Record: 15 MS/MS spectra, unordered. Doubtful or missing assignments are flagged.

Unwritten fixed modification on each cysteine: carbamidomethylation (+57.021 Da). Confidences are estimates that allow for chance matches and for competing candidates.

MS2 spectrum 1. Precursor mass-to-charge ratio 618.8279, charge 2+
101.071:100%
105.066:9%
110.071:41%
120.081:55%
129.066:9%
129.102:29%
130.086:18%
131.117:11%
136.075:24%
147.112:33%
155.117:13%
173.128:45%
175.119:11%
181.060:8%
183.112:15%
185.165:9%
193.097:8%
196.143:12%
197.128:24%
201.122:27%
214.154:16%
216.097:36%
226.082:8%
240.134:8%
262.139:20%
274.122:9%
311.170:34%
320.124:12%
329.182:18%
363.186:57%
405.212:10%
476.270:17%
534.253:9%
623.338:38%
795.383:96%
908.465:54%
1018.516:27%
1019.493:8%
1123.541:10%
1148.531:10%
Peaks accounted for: y1 (147.112); y2 (262.139); y3 (363.186); y4 (476.270); y5 (623.338); y7 (795.383); y8 (908.465); b2 (201.122); b3 (329.182); y1-18 (129.102); y1-17 (130.086); y9-18 (1018.516); y9-17 (1019.493); b2-18 (183.112); b3-18 (311.170); a2 (173.128); int SQ (216.097); int GDF (320.124); immonium Q (101.071); immonium F (120.081)
Top candidate: LSQIGDFLTDK (confident, 99%)
Molecular formula: C55H89N13O19
Matched intensity: 74%
Neutral mass: 1235.641 Da
Stretches of unproven order: L1-S2, G5-D6

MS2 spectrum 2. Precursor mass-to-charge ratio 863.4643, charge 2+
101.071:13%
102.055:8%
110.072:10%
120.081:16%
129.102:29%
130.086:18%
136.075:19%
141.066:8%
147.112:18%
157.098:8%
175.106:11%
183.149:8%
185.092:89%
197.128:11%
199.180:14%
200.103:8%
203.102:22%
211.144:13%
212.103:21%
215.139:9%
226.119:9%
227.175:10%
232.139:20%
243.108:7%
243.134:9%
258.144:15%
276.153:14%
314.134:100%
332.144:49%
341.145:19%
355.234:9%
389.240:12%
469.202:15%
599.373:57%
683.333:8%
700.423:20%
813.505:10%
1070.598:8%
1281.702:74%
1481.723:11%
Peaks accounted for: y2 (232.139); b2 (227.175); b3 (355.234); y15-18 (1481.723); a2 (199.180); immonium Q (101.071); immonium E (102.055)
Top candidate: LIQAGADEGAQVLLDGR (possible, 60%)
Neutral mass: 1724.914 Da

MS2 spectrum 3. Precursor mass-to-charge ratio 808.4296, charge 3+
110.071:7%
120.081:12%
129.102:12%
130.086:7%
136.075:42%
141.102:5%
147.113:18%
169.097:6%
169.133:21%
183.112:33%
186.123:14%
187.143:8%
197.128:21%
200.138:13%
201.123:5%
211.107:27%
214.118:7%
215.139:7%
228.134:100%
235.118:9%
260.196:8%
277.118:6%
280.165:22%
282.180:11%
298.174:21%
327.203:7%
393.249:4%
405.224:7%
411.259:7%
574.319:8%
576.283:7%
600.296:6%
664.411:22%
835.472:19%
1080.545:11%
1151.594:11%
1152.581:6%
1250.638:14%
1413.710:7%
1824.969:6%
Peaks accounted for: y1 (147.113); y2 (260.196); y6 (664.411); y8 (835.472); y10 (1080.545); y11 (1151.594); y13 (1413.710); b2 (228.134); b3 (327.203); b6 (600.296); y1-18 (129.102); y1-17 (130.086); b2-17 (211.107); a2 (200.138); int PV-28 (169.133); int VT-18 (183.112); int NV-28 (186.123); int TL-28 (187.143); int PV (197.128); int VT (201.123); int NV (214.118); int TL (215.139); int PH (235.118); int TPV-18 (280.165); int TPV (298.174); int PHAV (405.224); int PVTL (411.259); int PVTLY (574.319); immonium H (110.071); immonium Y (136.075)
Top candidate: LNVDGTPVTLYVANMGNPHAVIK (probable, 90%)
Molecular formula: C108H175N29O32S
Matched intensity: 87%
Neutral mass: 2422.267 Da
Stretches of unproven order: L1-N2, D4-T6, P7-L10, Y11-V12, N14-M15, G16-N17, P18-V21

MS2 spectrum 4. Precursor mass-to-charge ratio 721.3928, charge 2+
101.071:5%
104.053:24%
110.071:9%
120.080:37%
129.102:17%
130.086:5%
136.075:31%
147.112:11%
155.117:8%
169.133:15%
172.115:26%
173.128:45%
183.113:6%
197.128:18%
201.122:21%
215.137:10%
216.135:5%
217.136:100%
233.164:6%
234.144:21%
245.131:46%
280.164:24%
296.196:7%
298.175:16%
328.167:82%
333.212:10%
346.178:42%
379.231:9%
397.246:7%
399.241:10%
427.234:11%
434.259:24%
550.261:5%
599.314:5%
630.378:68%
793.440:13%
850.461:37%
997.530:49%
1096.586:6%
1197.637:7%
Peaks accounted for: y1 (147.112); y2 (234.144); y3 (333.212); y4 (434.259); y6 (630.378); y7 (793.440); y8 (850.461); y9 (997.530); y11 (1197.637); b2 (245.131); b3 (346.178); y1-18 (129.102); y1-17 (130.086); y2-18 (216.135); b3-18 (328.167); b4-18 (427.234); a2 (217.136); int PV-28 (169.133); int TV-28 (173.128); int TV-18 (183.113); int PV (197.128); int TV (201.122); int LT (215.137); int PVT-18 (280.164); int PVT (298.175); int PVTV (397.246); immonium M (104.053); immonium F (120.080); immonium Y (136.075)
Top candidate: MLTVFGYPVTVSK (confident, 99%)
Molecular formula: C68H108N14O18S
Matched intensity: 89%
Neutral mass: 1440.771 Da
Stretches of unproven order: M1-L2, P8-V9

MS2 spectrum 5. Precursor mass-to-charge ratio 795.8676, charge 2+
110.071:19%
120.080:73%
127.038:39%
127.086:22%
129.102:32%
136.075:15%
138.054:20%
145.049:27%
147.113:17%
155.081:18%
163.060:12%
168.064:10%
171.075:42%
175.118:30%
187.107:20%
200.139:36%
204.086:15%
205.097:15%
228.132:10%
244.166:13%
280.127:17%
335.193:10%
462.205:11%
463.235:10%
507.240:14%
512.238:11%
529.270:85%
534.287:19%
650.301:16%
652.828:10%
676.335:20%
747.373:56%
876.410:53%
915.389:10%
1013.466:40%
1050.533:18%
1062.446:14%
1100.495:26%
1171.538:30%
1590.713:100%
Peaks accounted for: y1 (175.118); y4 (529.270); y5 (676.335); y6 (747.373); y7 (876.410); y8 (1013.466); y8(2+) (507.240); y9 (1100.495); y10 (1171.538); y12(2+) (650.301); b10 (915.389); b11 (1062.446); y4-17 (512.238); p (1590.713); int GF (205.097); immonium H (110.071); immonium F (120.080)
Top candidate: SGFGAASHEAFPQER (confident, 99%)
Molecular formula: C69H99N21O23
Matched intensity: 58%
Neutral mass: 1589.721 Da
Stretches of unproven order: S1-F3, G4-A5, P12-E14

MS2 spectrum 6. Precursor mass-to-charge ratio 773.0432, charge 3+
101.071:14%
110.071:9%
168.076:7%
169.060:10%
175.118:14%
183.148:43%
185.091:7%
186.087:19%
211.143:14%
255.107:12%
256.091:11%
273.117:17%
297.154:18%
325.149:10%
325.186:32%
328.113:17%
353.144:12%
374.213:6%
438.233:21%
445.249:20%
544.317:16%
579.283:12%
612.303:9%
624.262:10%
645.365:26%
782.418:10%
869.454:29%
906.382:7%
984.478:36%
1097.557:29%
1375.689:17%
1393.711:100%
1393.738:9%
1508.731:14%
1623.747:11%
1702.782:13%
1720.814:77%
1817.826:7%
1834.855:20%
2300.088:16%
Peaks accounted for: y1 (175.118); y3 (374.213); y4 (445.249); y5 (544.317); y6 (645.365); y7 (782.418); y8 (869.454); y9 (984.478); y10 (1097.557); y13 (1393.711); y14 (1508.731); y16 (1720.814); y17 (1834.855); b2 (186.087); b3 (273.117); y13-18 (1375.689); y17-17 (1817.826); b2-18 (168.076); b2-17 (169.060); b3-18 (255.107); b3-17 (256.091); b4-17 (353.144); b6-18 (579.283); b9-18 (906.382); a1 (101.071); int PI-28 (183.148); int SP (185.091); int PI (211.143); int PAQ (297.154); int PIN (325.186); int PDD (328.113); int PDDPAQ (624.262); immonium H (110.071)
Top candidate: QGSPINPDDPAQIDSHTVAAQR (confident, 99%)
Molecular formula: C96H153N31O36
Matched intensity: 89%
Neutral mass: 2316.108 Da
Stretches of unproven order: Q1-G2, P4-I5, P7-D8, P10-Q12, A20-Q21

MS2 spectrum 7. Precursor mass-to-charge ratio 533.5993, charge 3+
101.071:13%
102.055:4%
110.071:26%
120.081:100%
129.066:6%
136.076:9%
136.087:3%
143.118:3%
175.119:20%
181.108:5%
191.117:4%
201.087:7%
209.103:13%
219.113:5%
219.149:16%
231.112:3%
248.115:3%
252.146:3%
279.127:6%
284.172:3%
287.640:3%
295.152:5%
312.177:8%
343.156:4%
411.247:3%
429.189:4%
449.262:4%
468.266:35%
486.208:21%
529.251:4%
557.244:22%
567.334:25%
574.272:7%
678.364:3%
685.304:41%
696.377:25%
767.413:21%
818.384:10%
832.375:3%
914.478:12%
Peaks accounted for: y1 (175.119); y2 (312.177); y3 (411.247); y4 (468.266); y5 (567.334); y5(2+) (284.172); y6 (696.377); y7 (767.413); y8 (914.478); b2 (209.103); b4 (429.189); b5 (486.208); b6 (557.244); b6(2+) (279.127); b7 (685.304); b7(2+) (343.156); b8 (832.375); y2-17 (295.152); y6-18 (678.364); b3-18 (248.115); a2 (181.108); a6 (529.251); int AG (129.066); int FA-28 (191.117); int AE (201.087); int FA (219.113); immonium Q (101.071); immonium E (102.055); immonium H (110.071); immonium F (120.081); immonium Y (136.076)
Top candidate: HAGYGAQFAEVGVHR (confident, 99%)
Molecular formula: C71H103N23O20
Matched intensity: 90%
Neutral mass: 1597.776 Da
Stretches of unproven order: H1-A2, G3-Y4

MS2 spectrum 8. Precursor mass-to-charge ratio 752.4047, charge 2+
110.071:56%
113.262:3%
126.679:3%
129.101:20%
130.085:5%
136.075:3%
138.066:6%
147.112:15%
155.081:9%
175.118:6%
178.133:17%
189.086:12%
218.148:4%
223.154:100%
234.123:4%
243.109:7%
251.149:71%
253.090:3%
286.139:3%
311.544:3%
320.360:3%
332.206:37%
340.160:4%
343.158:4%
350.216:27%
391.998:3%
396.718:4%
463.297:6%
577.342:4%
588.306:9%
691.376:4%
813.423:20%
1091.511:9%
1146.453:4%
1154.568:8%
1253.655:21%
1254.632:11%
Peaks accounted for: y1 (147.112); y2 (218.148); y5 (588.306); y7 (813.423); y10 (1154.568); y11 (1253.655); b2 (251.149); b3 (350.216); b4 (463.297); b5 (577.342); b6 (691.376); y1-18 (129.101); y1-17 (130.085); b3-18 (332.206); a2 (223.154); int QN (243.109); int NPQ (340.160); immonium H (110.071)
Top candidate: HIVLNNPQNQQAK (confident, 99%)
Molecular formula: C64H106N22O20
Matched intensity: 79%
Neutral mass: 1502.795 Da
Stretches of unproven order: H1-I2, P7-Q8, N9-Q11

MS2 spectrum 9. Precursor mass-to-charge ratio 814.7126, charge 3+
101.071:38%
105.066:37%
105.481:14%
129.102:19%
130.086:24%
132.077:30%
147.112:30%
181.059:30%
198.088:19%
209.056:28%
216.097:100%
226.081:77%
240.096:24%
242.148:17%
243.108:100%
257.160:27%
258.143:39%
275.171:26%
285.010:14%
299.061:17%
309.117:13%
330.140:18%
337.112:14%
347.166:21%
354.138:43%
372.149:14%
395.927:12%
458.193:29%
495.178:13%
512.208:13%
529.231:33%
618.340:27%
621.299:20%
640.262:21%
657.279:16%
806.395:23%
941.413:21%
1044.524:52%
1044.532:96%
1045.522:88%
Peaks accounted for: y1 (147.112); y2 (275.171); y5 (618.340); y9 (1044.532); b3 (372.149); b8 (941.413); y1-18 (129.102); y1-17 (130.086); y2-18 (257.160); y2-17 (258.143); y14-18(2+) (806.395); b2-18 (240.096); b3-18 (354.138); int NQS (330.140); int PSNQTE (657.279); immonium Q (101.071)
Top candidate: [+42.0106]-SQNQAQNQSQNQPSNQTEIQK (probable, 90%)
Molecular formula: C96H156N34O41
Matched intensity: 37%
Neutral mass: 2441.116 Da
Stretches of unproven order: S1-N3, Q4-Q8, S9-Q12, P13-Q16, T17-I19

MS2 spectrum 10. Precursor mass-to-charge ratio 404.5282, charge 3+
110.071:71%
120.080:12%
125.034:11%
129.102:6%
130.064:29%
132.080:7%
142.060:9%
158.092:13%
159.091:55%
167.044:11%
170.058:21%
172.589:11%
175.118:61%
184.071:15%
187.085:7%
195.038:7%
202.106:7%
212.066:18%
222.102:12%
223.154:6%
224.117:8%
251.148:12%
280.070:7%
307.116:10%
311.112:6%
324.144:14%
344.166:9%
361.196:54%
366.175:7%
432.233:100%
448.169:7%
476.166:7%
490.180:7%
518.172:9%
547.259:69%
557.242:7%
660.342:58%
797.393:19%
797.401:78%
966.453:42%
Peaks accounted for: y1 (175.118); y2 (361.196); y3 (432.233); y4 (547.259); y5 (660.342); y6 (797.401); y1-17 (158.092); y2-17 (344.166); y2-17(2+) (172.589); y7-17 (966.453); b2-17 (212.066); int HL-28 (223.154); int HL (251.148); int WH (324.144); int HLD (366.175); immonium H (110.071); immonium W (159.091)
Top candidate: NNWHLDAWR (confident, 99%)
Molecular formula: C55H74N18O14
Matched intensity: 74%
Neutral mass: 1210.563 Da
Stretches of unproven order: N1-W3

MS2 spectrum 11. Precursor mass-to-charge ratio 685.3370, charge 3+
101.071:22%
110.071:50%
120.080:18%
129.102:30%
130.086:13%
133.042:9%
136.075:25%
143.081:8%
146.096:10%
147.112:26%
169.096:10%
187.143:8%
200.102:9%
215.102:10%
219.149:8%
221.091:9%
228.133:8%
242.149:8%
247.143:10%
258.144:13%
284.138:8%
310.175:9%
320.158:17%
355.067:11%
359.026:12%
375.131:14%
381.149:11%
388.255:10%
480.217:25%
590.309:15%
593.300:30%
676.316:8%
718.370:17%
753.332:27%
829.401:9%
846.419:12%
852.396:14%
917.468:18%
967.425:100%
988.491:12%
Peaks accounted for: y1 (147.112); y3 (388.255); y5 (590.309); y6 (718.370); y7 (846.419); y8 (917.468); y9 (988.491); b4 (381.149); b5 (480.217); b6 (593.300); b7 (753.332); b8 (852.396); b9 (967.425); y1-18 (129.102); y1-17 (130.086); y2-17 (258.144); y7-17 (829.401); int AA (143.081); int AQ (200.102); int VD (215.102); int LQ (242.149); int CVD (375.131); immonium Q (101.071); immonium H (110.071); immonium C(cam) (133.042)
Top candidate: DGAHVICVDVAAQQSDLQK (confident, 99%)
Molecular formula: C85H140N26O31S
Matched intensity: 75%
Neutral mass: 2052.989 Da
Stretches of unproven order: D1-H4, S15-D16, L17-Q18

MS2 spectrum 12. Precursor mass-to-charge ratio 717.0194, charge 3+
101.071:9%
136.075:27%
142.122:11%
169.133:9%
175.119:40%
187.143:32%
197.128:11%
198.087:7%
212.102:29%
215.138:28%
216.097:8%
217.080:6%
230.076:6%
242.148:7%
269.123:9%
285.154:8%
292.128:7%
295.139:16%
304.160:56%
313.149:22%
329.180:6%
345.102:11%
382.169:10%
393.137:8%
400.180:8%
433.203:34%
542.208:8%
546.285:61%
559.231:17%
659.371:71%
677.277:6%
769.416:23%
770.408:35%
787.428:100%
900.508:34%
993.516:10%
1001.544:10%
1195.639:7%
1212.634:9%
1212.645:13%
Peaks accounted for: y1 (175.119); y2 (304.160); y3 (433.203); y4 (546.285); y5 (659.371); y6 (787.428); y7 (900.508); y8 (1001.544); y10 (1212.645); b2 (215.138); b5 (559.231); y6-18 (769.416); y6-17 (770.408); y10-17 (1195.639); b2-18 (197.128); b5-17 (542.208); a2 (187.143); int QS-18 (198.087); int PN (212.102); int QS (216.097); int TD (217.080); int DN (230.076); int LQ (242.148); int YQ (292.128); int QSP-18 (295.139); int QSP (313.149); int NTL (329.180); int DND (345.102); int NDY (393.137); int SPNT (400.180); immonium Q (101.071); immonium Y (136.075)
Top candidate: LTDNDYQSPNTLQLLEER (confident, 99%)
Molecular formula: C91H145N25O35
Matched intensity: 91%
Neutral mass: 2148.036 Da
Stretches of unproven order: L1-T2, D3-D5, Y6-S8, P9-N10

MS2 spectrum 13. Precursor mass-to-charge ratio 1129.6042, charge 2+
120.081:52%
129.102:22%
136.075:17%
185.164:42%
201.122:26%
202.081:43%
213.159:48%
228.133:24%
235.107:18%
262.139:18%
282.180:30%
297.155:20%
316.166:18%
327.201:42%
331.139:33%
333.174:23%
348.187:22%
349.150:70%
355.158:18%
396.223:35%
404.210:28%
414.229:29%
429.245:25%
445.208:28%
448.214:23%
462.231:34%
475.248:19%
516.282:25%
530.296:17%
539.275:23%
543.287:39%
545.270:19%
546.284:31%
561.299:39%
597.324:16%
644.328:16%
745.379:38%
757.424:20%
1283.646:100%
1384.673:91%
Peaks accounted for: y2 (262.139); y3 (333.174); y4 (404.210); y5 (475.248); y6 (546.284); y8 (745.379); y13 (1283.646); b2 (213.159); b3 (327.201); b4 (414.229); b5 (561.299); y1-18 (129.102); b4-18 (396.223); b5-18 (543.287); b7-18 (757.424); a2 (185.164); int TV (201.122); int NS (202.081); int IN (228.133); int SF (235.107); int NSF-18 (331.139); int SFI (348.187); int NSF (349.150); int PEQ (355.158); int INSF (462.231); int PEQAL (539.275); immonium F (120.081)
Top candidate: VINSFITVTPEQALAQAAAADK (confident, 99%)
Molecular formula: C100H164N26O33
Matched intensity: 73%
Neutral mass: 2257.194 Da
Stretches of unproven order: V1-I2, I6-T9, P10-L14, A15-Q16, D21-K22

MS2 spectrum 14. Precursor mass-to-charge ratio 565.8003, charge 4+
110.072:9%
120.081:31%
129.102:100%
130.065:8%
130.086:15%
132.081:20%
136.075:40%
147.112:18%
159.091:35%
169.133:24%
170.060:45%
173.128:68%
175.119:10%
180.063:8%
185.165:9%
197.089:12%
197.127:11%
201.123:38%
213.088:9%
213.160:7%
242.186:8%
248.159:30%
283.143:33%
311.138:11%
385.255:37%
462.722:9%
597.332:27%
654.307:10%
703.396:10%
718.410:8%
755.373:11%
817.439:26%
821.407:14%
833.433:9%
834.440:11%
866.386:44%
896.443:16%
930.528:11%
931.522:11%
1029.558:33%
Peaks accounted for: y1 (147.112); y2 (248.159); y5 (654.307); y7 (866.386); y1-18 (129.102); y1-17 (130.086); b8-17(2+) (462.722); immonium Y (136.075); immonium W (159.091)
Top candidate: WGERPMALIVLKPDYQDTK (possible, 60%)
Neutral mass: 2259.172 Da

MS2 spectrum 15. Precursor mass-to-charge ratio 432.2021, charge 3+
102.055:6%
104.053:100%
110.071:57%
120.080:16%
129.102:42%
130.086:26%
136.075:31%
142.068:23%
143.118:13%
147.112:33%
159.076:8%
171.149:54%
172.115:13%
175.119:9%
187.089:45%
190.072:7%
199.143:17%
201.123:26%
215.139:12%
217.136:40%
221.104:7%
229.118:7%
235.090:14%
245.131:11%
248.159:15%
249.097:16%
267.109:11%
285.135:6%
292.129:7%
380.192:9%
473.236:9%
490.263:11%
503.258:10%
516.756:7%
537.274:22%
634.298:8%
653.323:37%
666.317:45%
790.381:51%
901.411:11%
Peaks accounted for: y1 (147.112); y2 (248.159); y4 (490.263); y5 (653.323); y6 (790.381); y8(2+) (516.756); y1-18 (129.102); y1-17 (130.086); y4-17 (473.236); y7-18 (901.411); a2 (235.090); int ML-28 (217.136); int ML (245.131); int EH-18 (249.097); int EH (267.109); int YQ (292.129); int LEH (380.192); immonium E (102.055); immonium M (104.053); immonium H (110.071); immonium Y (136.075)
Top candidate: MMLEHYQNTK (confident, 99%)
Molecular formula: C55H87N15O17S2
Matched intensity: 61%
Neutral mass: 1293.584 Da
Stretches of unproven order: L3-E4, Q7-N8

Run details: Digestion of the proteins employed trypsin. MS used: Q Exactive. Where isotope peaks gave a fragment's charge, it was converted to its singly charged m/z.